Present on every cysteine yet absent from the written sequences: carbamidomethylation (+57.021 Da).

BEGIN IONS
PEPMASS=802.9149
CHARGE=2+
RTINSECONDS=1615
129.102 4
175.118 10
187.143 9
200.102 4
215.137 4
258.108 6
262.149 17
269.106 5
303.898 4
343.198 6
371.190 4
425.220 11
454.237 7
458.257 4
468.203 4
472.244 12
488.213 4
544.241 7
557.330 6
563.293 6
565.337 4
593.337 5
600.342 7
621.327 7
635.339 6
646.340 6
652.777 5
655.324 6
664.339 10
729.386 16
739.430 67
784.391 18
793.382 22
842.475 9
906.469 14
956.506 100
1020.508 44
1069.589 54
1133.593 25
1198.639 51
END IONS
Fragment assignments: 956.506 -> y8-CH4SO; 1069.589 -> y9-CH4SO; 1198.639 -> y10-CH4SO; 1020.508 -> y8; 1133.593 -> y9; 793.382 -> y6; 729.386 -> y6-CH4SO; 906.469 -> y7; 472.244 -> b4; 664.339 -> y5; 175.118 -> y1; 187.143 -> a2; 600.342 -> y5-CH4SO; 343.198 -> b3; 563.293 -> y4; 215.137 -> b2; 371.190 -> int. IQE
ID: TIQEINLETM[+15.9949]QIR (near certain)
Elemental formula: C67H117N19O24S | Theoretical neutral mass: 1603.8240 Da | Error: -5.4 ppm | Explained intensity: 64% | Source protein: Uncharacterized protein (PPAR00522_LOCUS296, A0A7S0YD35) | Residues: 200-212 | Residues the ladder does not order: T1-I2, M10-I12

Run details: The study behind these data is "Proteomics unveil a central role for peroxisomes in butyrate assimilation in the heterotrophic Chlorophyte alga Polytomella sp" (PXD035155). The material is from Polytomella sp. SAG 198.80. Experimental condition: strain: SAG 198.80; material: cells; medium: HAP medium with acetate (1 gC/L); time: exponential growth phase. Digestion was done with trypsin. The data come from Q Exactive HF.